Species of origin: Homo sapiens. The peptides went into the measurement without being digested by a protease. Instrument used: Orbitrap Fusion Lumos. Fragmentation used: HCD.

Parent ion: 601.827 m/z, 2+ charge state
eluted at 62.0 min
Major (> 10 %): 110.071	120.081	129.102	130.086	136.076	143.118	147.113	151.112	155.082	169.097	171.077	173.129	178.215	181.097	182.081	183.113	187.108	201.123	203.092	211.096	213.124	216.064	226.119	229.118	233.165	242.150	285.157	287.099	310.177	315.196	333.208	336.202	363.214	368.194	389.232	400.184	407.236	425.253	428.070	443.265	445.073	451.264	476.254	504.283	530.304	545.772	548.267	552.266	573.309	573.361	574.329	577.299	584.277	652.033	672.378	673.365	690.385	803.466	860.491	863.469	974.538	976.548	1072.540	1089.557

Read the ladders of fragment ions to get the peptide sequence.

The precursor appears at m/z 601.827 with charge 2+; its neutral mass is 1201.639 Da.

For the y series, read from the C-terminus and start from water plus a proton (19.018):
y1 147.113: +128.095 = K
y? 476.254: +329.141 = a gap (residues unknown)
y? 577.299: +101.045 = T
y? 690.385: +113.086 = L/I
y? 803.466: +113.081 = L/I
y? 860.491: +57.025 = G
y? 974.538: +114.047 = N
y? 1089.557: +115.019 = D
From the last y ion to the whole peptide (MH+): 113.09 = L/I

b series, read from the N-terminus, beginning at a proton (1.007):
b2 229.118: +228.111 = a gap that could be D + L/I, or E + V, or M + P
b4 400.184: +171.066 = a gap that could be G + N

From these steps alone: LDNGLLT(329.141 Da)K. Any L could be I.

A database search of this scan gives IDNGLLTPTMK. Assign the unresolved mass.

Gap 329.141 -> PTM (329.141)
Calculated mass 1201.638 Da; observed 1201.639 Da.

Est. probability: 0.99
Peak identities:
y1-H2O+ 129.102
y1-NH3+ 130.086
y1+ 147.113
a2+ 201.123
b2+ 229.118
int NGL 285.157
int DNG 287.099
b4+ 400.184
y4+ 476.254
y5+ 577.299
y6-H2O+ 672.378
y6-NH3+ 673.365
y6+ 690.385
y7+ 803.466
y8+ 860.491
y9+ 974.538
y10-NH3+ 1072.540
y10+ 1089.557